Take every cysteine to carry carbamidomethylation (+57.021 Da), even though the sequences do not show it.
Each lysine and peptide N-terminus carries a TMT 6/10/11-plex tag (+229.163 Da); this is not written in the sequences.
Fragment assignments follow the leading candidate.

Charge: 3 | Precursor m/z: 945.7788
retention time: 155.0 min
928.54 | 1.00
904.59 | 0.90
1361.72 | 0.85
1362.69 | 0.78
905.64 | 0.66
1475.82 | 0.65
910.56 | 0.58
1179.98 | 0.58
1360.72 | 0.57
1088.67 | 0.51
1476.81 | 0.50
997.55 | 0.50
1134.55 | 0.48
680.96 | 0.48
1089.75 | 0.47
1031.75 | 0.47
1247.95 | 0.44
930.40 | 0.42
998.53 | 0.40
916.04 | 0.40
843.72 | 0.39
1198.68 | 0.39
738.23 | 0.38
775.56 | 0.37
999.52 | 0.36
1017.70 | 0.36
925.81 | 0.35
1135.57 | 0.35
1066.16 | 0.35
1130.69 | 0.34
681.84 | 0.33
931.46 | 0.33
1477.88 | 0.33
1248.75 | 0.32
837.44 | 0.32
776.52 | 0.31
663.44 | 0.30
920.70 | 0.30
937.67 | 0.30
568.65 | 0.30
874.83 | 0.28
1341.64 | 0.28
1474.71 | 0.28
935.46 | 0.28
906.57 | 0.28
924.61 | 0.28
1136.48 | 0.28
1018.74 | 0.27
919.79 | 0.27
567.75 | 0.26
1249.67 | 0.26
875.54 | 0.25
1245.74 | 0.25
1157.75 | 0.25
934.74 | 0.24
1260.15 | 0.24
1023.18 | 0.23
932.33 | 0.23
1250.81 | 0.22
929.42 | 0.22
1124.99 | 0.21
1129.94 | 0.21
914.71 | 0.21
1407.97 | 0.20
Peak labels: 837.44 y7 | 997.55 y8 | 1134.55 y9 | 567.75 y9^2 | 1360.72 y11 | 680.96 y11^2 | 1474.71 y12 | 874.83 y14^2 | 775.56 b5 | 904.59 b6 | 1017.70 b7 | 1361.72 b10 | 1475.82 b11 | 1129.94 b17^2 | 738.23 y12^2 or b11^2 | 1088.67 b8 or y18^2 | 905.64 b6 isotope | 998.53 y8 isotope | 1018.74 b7 isotope | 1135.57 y9 isotope | 1362.69 b10 isotope | 1476.81 b11 isotope
Peptide matches:
#1 IVFADEIACINPEHCMQVCGSR	0.99
Mods: only the fixed ones | Matched intensity: 42% | Bond coverage: 10 of 21 | From protein: Sodium/myo-inositol cotransporter (Slc5a3, Q9JKZ2) | Residues: 322-343 | Protein's organism: Mus musculus | Stretches of unproven order: I1-D5, C9-I10, P12-E13, M16-Q17, V18-R22

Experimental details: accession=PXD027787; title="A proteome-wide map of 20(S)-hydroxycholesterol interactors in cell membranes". Origin (species): Mus musculus. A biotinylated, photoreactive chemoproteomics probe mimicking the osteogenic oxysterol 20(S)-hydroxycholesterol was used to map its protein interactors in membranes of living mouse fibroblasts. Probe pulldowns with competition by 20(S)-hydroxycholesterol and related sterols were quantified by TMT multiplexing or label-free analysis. Peptides were produced with trypsin as the protease. Fragmentation used: CID. Fragment masses are of low resolution, good to about 0.5 m/z.